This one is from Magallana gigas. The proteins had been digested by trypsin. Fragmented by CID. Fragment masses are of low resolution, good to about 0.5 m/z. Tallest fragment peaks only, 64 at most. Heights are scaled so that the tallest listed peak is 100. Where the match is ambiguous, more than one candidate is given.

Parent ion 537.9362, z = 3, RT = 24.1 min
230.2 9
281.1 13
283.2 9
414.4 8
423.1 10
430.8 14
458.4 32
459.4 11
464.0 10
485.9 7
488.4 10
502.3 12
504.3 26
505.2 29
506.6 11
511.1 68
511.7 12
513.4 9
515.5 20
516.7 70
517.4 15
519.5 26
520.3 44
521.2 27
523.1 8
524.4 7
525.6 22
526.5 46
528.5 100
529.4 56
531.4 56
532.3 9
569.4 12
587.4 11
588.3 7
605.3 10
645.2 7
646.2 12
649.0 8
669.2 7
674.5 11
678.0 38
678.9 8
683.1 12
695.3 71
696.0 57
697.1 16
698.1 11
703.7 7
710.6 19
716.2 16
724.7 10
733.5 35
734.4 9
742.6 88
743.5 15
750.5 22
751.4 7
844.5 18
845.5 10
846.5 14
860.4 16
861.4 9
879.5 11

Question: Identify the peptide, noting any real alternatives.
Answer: KEAM(+15.99)EKEYEPLTK (99%)

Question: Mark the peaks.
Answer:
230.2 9 ?
281.1 13 ?
283.2 9 ?
414.4 8 ?
423.1 10 ?
430.8 14 ?
458.4 32 y4
459.4 11 y4 isotope
464.0 10 ?
485.9 7 ?
488.4 10 ?
502.3 12 ?
504.3 26 y8 2+ or b8-H2O 2+
505.2 29 ?
506.6 11 ?
511.1 68 ?
511.7 12 ?
513.4 9 b8 2+
515.5 20 ?
516.7 70 ?
517.4 15 ?
519.5 26 ?
520.3 44 ?
521.2 27 ?
523.1 8 ?
524.4 7 ?
525.6 22 ?
526.5 46 ?
528.5 100 ?
529.4 56 ?
531.4 56 ?
532.3 9 ?
569.4 12 ?
587.4 11 y5
588.3 7 ?
605.3 10 b5
645.2 7 ?
646.2 12 ?
649.0 8 ?
669.2 7 ?
674.5 11 ?
678.0 38 y11 2+
678.9 8 ?
683.1 12 b11 2+
695.3 71 ?
696.0 57 ?
697.1 16 ?
698.1 11 ?
703.7 7 ?
710.6 19 ?
716.2 16 ?
724.7 10 ?
733.5 35 b12 2+ or b6
734.4 9 ?
742.6 88 y12 2+
743.5 15 ?
750.5 22 y6
751.4 7 y6 isotope
844.5 18 ?
845.5 10 ?
846.5 14 ?
860.4 16 ?
861.4 9 ?
879.5 11 y7

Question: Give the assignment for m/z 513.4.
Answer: m/z 513.4 is labelled b8 2+, which refers to the first 8 residues (KEAMEKEY), charge 2+.